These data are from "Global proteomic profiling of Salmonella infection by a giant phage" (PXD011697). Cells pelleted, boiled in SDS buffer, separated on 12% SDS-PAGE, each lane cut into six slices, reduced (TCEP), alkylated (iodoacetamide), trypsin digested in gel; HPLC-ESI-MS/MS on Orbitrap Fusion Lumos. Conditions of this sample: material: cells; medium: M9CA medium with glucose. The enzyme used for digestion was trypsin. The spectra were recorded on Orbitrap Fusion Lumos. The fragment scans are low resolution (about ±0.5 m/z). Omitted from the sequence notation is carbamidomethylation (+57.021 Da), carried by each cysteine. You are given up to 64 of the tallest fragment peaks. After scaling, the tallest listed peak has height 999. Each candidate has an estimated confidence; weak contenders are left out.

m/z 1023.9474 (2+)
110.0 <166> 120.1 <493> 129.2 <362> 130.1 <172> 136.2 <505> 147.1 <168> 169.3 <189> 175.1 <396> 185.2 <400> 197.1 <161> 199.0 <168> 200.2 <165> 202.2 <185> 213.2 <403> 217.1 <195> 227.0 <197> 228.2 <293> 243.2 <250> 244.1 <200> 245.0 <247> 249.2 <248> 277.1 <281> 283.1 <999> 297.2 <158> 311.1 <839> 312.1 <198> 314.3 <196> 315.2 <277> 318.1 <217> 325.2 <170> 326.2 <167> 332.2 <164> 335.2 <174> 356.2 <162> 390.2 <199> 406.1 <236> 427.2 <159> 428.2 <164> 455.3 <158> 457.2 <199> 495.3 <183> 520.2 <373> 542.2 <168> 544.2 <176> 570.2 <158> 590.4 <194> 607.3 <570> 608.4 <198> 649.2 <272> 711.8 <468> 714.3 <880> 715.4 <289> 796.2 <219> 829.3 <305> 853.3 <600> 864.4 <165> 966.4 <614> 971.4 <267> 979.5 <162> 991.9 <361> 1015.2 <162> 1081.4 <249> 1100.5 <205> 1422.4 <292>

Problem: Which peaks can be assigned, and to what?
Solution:
* 136.2 = imm(Y)
* 175.1 = y1
* 283.1 = a2
* 311.1 = b2
* 318.1 = y2-NH3
* 335.2 = y2
* 406.1 = y3
* 520.2 = y4
* 607.3 = b5-H2O
* 608.4 = b5-H2O isotope
* 649.2 = y5
* 711.8 = y12 2+
* 796.2 = y6
* 853.3 = y7
* 966.4 = y8
* 1015.2 = precursor-H2O 2+
* 1081.4 = b9 or y9
* 1422.4 = y12

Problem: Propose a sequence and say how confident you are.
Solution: FYLNSPEDDLGFENACR
Probability: 0.99
Other possibilities: -

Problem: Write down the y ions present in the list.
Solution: y1, y2, y3, y4, y5, y6, y7, y8 and y12.

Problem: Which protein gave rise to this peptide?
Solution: Putative structural protein (SPN3US_0173, G5DER6), residues 186 to 202.

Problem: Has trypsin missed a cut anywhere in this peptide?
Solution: There are none.